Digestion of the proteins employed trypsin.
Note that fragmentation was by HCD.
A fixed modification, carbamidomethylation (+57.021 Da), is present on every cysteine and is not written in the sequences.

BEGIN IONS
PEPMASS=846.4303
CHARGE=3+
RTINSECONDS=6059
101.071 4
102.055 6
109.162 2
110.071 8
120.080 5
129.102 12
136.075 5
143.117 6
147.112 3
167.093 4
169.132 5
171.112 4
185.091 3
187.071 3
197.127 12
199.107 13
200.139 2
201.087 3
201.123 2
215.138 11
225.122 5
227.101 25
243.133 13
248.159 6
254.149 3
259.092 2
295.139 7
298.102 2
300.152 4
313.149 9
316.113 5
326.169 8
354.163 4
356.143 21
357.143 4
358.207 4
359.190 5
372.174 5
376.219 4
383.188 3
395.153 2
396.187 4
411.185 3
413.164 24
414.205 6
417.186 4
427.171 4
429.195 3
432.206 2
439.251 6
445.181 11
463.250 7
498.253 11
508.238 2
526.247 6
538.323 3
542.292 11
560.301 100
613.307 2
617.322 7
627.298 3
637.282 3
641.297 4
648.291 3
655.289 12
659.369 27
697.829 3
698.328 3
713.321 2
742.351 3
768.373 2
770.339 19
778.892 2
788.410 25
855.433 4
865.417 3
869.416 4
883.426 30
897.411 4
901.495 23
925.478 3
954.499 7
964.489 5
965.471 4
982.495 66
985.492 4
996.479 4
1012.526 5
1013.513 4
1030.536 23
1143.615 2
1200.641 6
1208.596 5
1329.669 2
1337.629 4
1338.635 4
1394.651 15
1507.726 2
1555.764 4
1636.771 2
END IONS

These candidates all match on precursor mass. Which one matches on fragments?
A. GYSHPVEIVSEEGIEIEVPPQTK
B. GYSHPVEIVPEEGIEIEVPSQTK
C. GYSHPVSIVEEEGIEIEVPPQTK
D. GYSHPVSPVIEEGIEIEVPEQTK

Candidate B: GYSHPVEIVPEEGIEIEVPSQTK.

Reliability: firm, 99%
Ions assigned: 147.112 y1; 248.159 y2; 376.219 y3; 463.250 y4; 560.301 y5; 659.369 y6; 788.410 y7; 901.495 y8; 1030.536 y9; 1143.615 y10; 1200.641 y11; 1555.764 y14; 445.181 b4; 641.297 b6; 770.339 b7; 883.426 b8; 982.495 b9; 1208.596 b11; 1337.629 b12; 1394.651 b13; 697.829 b13++; 1507.726 b14; 1636.771 b15; 129.102 y1-H2O; 358.207 y3-H2O; 359.190 y3-NH3; 542.292 y5-H2O; 1012.526 y9-H2O; 1013.513 y9-NH3; 427.171 b4-H2O; 865.417 b8-H2O; 964.489 b9-H2O; 417.186 a4; 613.307 a6; 742.351 a7; 855.433 a8; 954.499 a9; 143.117 internal-GI-CO; 169.132 internal-PV-CO; 171.112 internal-GI; 185.091 internal-PS; 187.071 internal-EG; 197.127 internal-PV; 199.107 internal-PE-CO; 215.138 internal-EI-CO; 225.122 internal-EI-H2O; 227.101 internal-PE; 243.133 internal-EI; 259.092 internal-EE; 295.139 internal-PSQ-H2O; 298.102 internal-EEG-H2O; 300.152 internal-EGI; 313.149 internal-PSQ; 316.113 internal-EEG; 326.169 internal-PVE; 354.163 internal-EIE-H2O; 356.143 internal-PEE; 372.174 internal-EIE; 413.164 internal-PEEG; 429.195 internal-EEGI; 439.251 internal-PVEI; 526.247 internal-PEEGI; 538.323 internal-PVEIV; 655.289 internal-PEEGIE; 101.071 immonium Q; 102.055 immonium E; 110.071 immonium H; 136.075 immonium Y; 698.328 b13++ 13C; 1338.635 b12 13C